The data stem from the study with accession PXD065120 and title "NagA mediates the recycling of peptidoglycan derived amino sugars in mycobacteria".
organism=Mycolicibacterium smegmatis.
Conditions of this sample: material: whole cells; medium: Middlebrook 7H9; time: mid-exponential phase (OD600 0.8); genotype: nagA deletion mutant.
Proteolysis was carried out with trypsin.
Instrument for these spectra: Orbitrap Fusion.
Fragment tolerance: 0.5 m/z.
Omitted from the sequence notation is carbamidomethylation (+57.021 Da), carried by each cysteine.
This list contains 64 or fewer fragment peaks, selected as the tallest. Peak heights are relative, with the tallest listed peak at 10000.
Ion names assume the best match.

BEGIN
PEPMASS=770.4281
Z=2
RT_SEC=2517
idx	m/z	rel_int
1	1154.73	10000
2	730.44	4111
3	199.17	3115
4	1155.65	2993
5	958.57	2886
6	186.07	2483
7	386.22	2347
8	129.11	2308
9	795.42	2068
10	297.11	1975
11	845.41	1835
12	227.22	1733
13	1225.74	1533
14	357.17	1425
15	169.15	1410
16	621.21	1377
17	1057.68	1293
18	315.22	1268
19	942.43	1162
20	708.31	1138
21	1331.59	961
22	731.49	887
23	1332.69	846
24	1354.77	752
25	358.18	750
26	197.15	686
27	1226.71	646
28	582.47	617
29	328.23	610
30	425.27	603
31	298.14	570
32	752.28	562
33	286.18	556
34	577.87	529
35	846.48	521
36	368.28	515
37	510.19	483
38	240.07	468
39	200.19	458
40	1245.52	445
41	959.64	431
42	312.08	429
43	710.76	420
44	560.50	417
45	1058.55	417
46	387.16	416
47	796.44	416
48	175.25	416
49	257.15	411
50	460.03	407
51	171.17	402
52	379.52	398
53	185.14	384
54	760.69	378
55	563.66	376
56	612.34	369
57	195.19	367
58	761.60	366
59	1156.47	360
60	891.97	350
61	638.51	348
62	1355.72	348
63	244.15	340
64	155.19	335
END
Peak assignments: y1 +R (175.25) | y5 (560.50) | y7 +GL (730.44) | y8 +D (845.41) | y9 +I (958.57) | y10 +V (1057.68) | y11 +P (1154.73) | y11++ (577.87) | y12 +A (1225.74) | y13 +E (1354.77) | b2 +GK (186.07) | b3 +E (315.22) | b4 +A (386.22) | b6 +PV (582.47) | y2-NH3 (286.18) | b2-NH3 (169.15) | b3-H2O (297.11) | b4-H2O (368.28) | b4 M+1 (387.16) | y7 M+1 (731.49) | y8 M+1 (846.48) | y9 M+1 (959.64) | y10 M+1 (1058.55) | y11 M+1 (1155.65) | y12 M+1 (1226.71) | y13 M+1 (1355.72)
Sequences that fit:
- GKEAPVIDGLTGVQR - high
Elemental formula: C66H114N20O22 | Calculated monoisotopic mass: 1538.8417 Da | Error: -0.0 ppm | Intensity explained: 59% | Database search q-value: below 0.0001 | Neutral mass: 1538.842 Da